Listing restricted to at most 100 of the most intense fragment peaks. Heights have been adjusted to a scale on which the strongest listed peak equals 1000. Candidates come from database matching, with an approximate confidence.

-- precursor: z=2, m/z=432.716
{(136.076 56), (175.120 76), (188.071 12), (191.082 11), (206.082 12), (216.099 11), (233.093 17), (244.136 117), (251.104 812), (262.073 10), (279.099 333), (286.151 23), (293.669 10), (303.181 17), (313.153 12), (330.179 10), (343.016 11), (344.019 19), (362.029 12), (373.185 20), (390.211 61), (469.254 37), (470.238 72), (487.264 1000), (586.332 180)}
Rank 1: DYVPSQR - secure, 99%
PTMs: none | Molecular formula: C37H57N11O13 | Theoretical neutral mass: 863.4137 Da | Explained intensity: 96% | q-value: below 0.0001 | Protein: 2-oxoglutarate dehydrogenase, mitochondrial (KGD1, P20967) | Protein positions: 570-576 | Species: Saccharomyces cerevisiae | Measured neutral mass: 863.417 Da | Residues whose order the peaks leave open: D1-Y2
Ion assignments:
immonium Y: 136.076
y1+: 175.120
int(SQ): 216.099
y4++: 244.136
a2+: 251.104
b2+: 279.099
y2-NH3+: 286.151
y5++: 293.669
y2+: 303.181
int(PSQ): 313.153
y3-NH3+: 373.185
y3+: 390.211
y4-H2O+: 469.254
y4-NH3+: 470.238
y4+: 487.264
y5+: 586.332

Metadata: Material from Saccharomyces cerevisiae was analysed. Sample conditions: material: mitochondria; genotype: wild type; method: Orbitrap Exploris 480, DDA positive mode. Digestion protease: trypsin. Which fragmentation method? HCD.